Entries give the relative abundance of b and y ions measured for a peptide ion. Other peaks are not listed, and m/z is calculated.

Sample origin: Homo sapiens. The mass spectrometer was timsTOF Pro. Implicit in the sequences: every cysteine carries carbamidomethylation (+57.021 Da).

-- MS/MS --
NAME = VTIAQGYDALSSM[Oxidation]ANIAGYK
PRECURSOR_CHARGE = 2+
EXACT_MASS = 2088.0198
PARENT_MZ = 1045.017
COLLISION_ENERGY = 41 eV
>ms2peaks
385.245,100 [b4]
438.235,8 [y4]
513.303,14 [b5]
551.319,68 [y5]
570.325,43 [b6]
733.388,6 [b7]
736.399,48 [y7]
883.434,43 [y8]
970.466,30 [y9]
1032.536,38 [b10]
1057.498,18 [y10]
1170.582,21 [y11]
1519.710,49 [y14]

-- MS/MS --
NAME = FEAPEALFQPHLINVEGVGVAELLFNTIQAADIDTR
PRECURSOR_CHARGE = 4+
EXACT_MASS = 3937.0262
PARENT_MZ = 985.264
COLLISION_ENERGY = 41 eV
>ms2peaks
276.167,48 [y2]
277.118,100 [b2]
348.155,76 [b3]
391.194,45 [y3]
501.764,77 [y9^2]
504.278,66 [y4]
619.305,48 [y5]
690.342,45 [y6]
747.393,99 [b13^2]
758.372,89 [b7]
761.379,80 [y7]
889.437,58 [y8]
905.440,66 [b8]
946.981,38 [b17^2]
1002.521,79 [y9]
1025.026,66 [b19^2]
1033.499,96 [b9]
1103.569,48 [y10]
1110.078,55 [b21^2]
1174.600,95 [b22^2]
1217.612,27 [y11]
1287.684,53 [b24^2]

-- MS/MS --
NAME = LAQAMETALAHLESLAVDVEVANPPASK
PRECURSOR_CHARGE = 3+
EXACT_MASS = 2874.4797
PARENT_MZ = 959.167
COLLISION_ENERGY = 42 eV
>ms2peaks
313.187,33 [b3]
384.224,90 [b4]
402.235,38 [y4]
499.287,73 [y5]
613.325,27 [y12^2]
613.330,46 [y6]
644.307,46 [b6]
684.367,100 [y7]
733.869,75 [b14^2]
783.436,76 [y8]
816.392,76 [b8]
825.930,43 [b16^2]
912.479,43 [y9]
932.977,84 [b18^2]
1011.547,22 [y10]
1116.597,69 [y22^2]
1126.574,57 [y11]
1225.642,44 [y12]
1296.679,75 [y13]
1381.705,64 [y27^2]
1496.796,21 [y15]

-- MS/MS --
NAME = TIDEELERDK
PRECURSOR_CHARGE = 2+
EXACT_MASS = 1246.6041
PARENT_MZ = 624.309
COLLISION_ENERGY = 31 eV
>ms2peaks
330.166,36 [b3]
418.241,100 [y3]
459.209,25 [b4]
547.283,58 [y4]
660.367,36 [y5]
789.410,37 [y6]
918.453,66 [y7]
1033.480,86 [y8]
1101.506,41 [b9]

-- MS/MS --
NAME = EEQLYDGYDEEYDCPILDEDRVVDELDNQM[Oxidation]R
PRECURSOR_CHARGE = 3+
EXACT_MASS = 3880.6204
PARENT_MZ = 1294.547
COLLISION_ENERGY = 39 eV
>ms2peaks
450.213,74 [y3]
500.235,80 [b4]
564.256,100 [y4]
778.325,45 [b6]
998.410,43 [b8]
1256.060,56 [y20^2]
1320.581,56 [y21^2]

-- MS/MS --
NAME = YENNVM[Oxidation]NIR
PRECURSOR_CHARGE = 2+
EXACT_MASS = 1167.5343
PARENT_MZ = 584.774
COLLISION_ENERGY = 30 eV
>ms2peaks
288.203,24 [y2]
293.113,21 [b2]
402.246,19 [y3]
407.156,16 [b3]
521.199,24 [b4]
549.281,100 [y4]
620.267,34 [b5]
648.350,31 [y5]
762.393,21 [y6]
876.436,22 [y7]
1005.478,20 [y8]

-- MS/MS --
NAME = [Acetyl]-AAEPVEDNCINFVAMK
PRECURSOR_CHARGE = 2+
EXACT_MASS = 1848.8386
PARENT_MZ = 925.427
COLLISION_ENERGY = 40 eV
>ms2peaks
278.153,58 [y2]
314.135,79 [b3]
349.190,97 [y3]
411.187,48 [b4]
448.259,85 [y4]
510.256,65 [b5]
595.327,45 [y5]
639.298,60 [b6]
709.370,93 [y6]
822.454,64 [y7]
868.368,47 [b8]
982.485,43 [y8]
1028.399,100 [b9]
1096.528,61 [y9]
1211.555,90 [y10]
1340.597,9 [y11]
1536.719,62 [y13]

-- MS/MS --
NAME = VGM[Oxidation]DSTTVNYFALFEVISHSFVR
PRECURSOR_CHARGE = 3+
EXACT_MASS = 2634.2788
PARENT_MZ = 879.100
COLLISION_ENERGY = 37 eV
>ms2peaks
419.159,58 [b4]
607.239,26 [b6]
610.825,18 [y10^2]
645.347,20 [y5]
732.379,47 [y6]
845.463,50 [y7]
857.951,100 [y14^2]
914.973,77 [y15^2]
944.531,68 [y8]
1220.642,35 [y10]
1302.567,29 [b12]

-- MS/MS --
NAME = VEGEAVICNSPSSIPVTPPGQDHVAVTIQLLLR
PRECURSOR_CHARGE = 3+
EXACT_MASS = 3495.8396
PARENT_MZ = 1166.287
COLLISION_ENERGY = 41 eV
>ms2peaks
486.219,54 [b5]
585.288,100 [b6]
856.561,60 [y7]
858.403,39 [b8]
879.007,95 [y16^2]
1027.591,50 [y19^2]
1059.478,50 [b10]
1219.692,91 [y23^2]
1443.678,66 [b14]

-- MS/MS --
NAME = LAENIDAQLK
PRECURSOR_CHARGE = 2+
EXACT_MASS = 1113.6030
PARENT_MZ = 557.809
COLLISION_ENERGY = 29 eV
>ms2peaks
260.197,58 [y2]
314.171,54 [b3]
388.255,19 [y3]
428.214,54 [b4]
459.293,15 [y4]
541.298,46 [b5]
574.320,100 [y5]
656.325,30 [b6]
687.404,57 [y6]
727.362,5 [b7]
801.446,51 [y7]
855.421,13 [b8]
930.489,37 [y8]
1001.526,38 [y9]

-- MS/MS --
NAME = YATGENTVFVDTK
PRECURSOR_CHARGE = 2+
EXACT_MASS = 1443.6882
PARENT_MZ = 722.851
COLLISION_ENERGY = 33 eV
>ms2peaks
235.108,69 [b2]
248.160,100 [y2]
336.155,56 [b3]
363.187,86 [y3]
462.256,46 [y4]
522.219,72 [b5]
609.324,98 [y5]
636.262,24 [b6]
708.393,63 [y6]
737.310,18 [b7]
809.440,49 [y7]
836.378,69 [b8]
923.483,27 [y8]
983.447,43 [b9]
1052.526,66 [y9]
1082.515,41 [b10]
1109.547,38 [y10]
1197.542,24 [b11]
1210.595,6 [y11]